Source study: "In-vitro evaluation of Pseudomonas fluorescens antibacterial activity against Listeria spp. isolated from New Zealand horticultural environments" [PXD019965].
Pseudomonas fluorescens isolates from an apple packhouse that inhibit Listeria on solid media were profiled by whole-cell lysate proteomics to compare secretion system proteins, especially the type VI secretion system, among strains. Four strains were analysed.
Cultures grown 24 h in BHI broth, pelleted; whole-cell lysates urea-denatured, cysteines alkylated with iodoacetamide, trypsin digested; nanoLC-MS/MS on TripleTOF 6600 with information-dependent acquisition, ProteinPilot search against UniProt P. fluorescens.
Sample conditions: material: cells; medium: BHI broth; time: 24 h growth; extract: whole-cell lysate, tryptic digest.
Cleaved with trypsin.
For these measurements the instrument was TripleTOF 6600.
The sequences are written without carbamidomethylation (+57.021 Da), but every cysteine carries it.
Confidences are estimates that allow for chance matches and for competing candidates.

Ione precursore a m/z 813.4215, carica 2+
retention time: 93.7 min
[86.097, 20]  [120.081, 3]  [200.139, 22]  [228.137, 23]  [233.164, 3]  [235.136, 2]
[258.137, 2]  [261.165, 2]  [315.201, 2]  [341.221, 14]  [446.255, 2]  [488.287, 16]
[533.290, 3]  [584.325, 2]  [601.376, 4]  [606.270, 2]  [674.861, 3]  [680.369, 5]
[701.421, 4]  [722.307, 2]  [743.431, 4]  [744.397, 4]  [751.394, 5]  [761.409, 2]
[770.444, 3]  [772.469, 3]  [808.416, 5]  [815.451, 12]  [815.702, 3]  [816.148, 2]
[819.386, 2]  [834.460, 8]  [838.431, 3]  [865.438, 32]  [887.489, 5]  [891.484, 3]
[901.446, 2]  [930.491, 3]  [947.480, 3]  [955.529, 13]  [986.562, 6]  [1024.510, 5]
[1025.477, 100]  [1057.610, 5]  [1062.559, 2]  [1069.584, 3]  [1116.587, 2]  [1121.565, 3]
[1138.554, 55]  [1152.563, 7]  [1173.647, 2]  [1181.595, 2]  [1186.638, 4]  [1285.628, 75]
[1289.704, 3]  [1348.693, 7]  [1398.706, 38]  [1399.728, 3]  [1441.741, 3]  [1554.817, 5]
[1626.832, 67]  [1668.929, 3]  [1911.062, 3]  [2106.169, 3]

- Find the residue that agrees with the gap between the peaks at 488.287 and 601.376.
  Taking the difference yields 113.089, in agreement with leucine or isoleucine (L/I), residue mass 113.084.

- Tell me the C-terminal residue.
  K, that is, lysine.

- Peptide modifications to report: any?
  No, none.

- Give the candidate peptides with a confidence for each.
  NILFICGGAFSGLEK
Confidence in the match: secure, 99%

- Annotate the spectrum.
  y(10) = 1025.48, y(12) = 1285.63, y(11) = 1138.55, y(13) = 1398.71, y(9) = 865.44, b(2) = 228.14, a(2) = 200.14, immonium L/I = 86.10, b(4) = 488.29, b(3) = 341.22, y(6) = 680.37, y(8) = 808.42, y(7) = 751.39, b(5) = 601.38, y(5) = 533.29, immonium F = 120.08, b(6) = 761.41, y(4) = 446.26

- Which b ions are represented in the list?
  b2, b3, b4, b5 and b6.

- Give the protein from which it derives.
  ATP-dependent Clp protease ATP-binding subunit ClpX (clpX, Q3K9X0), residues 244 to 258.